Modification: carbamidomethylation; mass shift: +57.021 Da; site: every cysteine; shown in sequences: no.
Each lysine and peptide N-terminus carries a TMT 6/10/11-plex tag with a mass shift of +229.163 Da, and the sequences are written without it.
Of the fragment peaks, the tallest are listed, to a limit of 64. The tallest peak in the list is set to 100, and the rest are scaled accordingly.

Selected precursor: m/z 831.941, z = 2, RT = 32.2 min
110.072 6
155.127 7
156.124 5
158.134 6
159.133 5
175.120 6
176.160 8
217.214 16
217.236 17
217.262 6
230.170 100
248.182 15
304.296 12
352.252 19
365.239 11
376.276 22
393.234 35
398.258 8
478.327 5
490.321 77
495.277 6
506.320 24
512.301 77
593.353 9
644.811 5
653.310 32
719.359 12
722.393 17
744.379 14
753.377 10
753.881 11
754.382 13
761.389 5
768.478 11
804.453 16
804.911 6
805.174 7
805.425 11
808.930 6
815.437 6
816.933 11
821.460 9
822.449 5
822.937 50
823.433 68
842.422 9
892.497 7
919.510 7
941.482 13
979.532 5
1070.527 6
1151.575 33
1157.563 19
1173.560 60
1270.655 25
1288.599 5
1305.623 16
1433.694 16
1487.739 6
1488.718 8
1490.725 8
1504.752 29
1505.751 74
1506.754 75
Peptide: YLSEVASGDNK, carrying a sodium ion in place of a proton (+21.982 Da) at an undetermined site
Confidence: 90%
Alternative assignments: none close
From protein: 14-3-3 protein beta/alpha (Ywhab, P35213) | Location: 130-140 | Taxon: Rattus norvegicus
Ions assigned:
230.170	intact tag
365.239	a(1)
376.276	y(1)
393.234	b(1)
478.327	a(2)
490.321	y(2)
506.320	b(2)
593.353	b(3)
722.393	b(4)
753.377	y(5)-H2O
821.460	b(5)
822.937	prec-H2O++
823.433	prec-NH3++
842.422	y(6)
892.497	b(6)
941.482	y(7)
979.532	b(7)
1070.527	y(8)
1157.563	y(9)
1173.560	b(9)
1270.655	y(10)

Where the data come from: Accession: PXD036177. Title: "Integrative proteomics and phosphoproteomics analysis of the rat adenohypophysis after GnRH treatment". Sample origin: Rattus norvegicus. The sample: material: adenohypophysis; multiplexed conditions: negative control and GnRH (gonadorelin) treated. Protease: trypsin. Spectra were recorded on Q Exactive HF using HCD fragmentation.